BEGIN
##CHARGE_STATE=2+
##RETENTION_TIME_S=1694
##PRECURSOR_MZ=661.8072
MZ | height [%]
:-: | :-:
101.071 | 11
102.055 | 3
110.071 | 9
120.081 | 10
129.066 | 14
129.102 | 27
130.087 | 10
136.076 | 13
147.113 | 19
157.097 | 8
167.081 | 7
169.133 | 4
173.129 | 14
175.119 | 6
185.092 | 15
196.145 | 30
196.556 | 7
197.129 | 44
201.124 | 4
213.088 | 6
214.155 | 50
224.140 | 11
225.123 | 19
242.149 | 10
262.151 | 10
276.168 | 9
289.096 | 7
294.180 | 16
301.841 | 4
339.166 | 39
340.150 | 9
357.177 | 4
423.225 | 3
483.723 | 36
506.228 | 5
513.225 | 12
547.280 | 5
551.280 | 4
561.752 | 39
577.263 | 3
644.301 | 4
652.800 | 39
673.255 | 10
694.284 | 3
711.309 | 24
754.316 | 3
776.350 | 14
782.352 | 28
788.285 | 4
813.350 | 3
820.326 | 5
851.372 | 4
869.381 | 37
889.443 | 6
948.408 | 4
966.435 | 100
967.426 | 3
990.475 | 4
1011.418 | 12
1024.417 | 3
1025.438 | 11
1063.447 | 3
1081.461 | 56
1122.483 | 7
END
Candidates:
- QIDPSAC(+57.02)QEFK 99%
PTMs: carbamidomethylation on C7
Formula: C56H87N15O20S
Theoretical neutral mass: 1321.5973 Da
Explained intensity: 67%
Bond coverage: 9 of 10
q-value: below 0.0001
Source protein: Caffeine-induced death protein Cid2 (SMACR_03027, A0A8S8ZV24)
Species: Sordaria macrospora
Residues the ladder does not order: Q1-I2
Peak identities:
  147.113 y1
  294.180 y2
  423.225 y3
  551.280 y4
  711.309 y5
  782.352 y6
  869.381 y7
  966.435 y8
  483.723 y8 2+
  1081.461 y9
  242.149 b2
  357.177 b3
  129.102 y1-H2O
  130.087 y1-NH3
  694.284 y5-NH3
  851.372 y7-H2O
  1063.447 y9-H2O
  224.140 b2-H2O
  225.123 b2-NH3
  339.166 b3-H2O
  340.150 b3-NH3
  754.316 b7-H2O
  1011.418 b9-H2O
  101.071 a1
  214.155 a2
  652.800 p-H2O 2+
  157.097 int. PS-CO
  167.081 int. PS-H2O
  185.092 int. PS
  213.088 int. DP
  289.096 int. C(+57.02)Q
  102.055 imm(E)
  120.081 imm(F)

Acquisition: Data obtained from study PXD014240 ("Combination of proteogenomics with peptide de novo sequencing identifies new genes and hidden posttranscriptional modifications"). The biological material was derived from Sordaria macrospora. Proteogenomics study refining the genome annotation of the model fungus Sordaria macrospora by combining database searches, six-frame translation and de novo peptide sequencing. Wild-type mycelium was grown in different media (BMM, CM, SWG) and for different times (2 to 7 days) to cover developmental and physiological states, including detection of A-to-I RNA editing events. Protein digestion was performed with trypsin.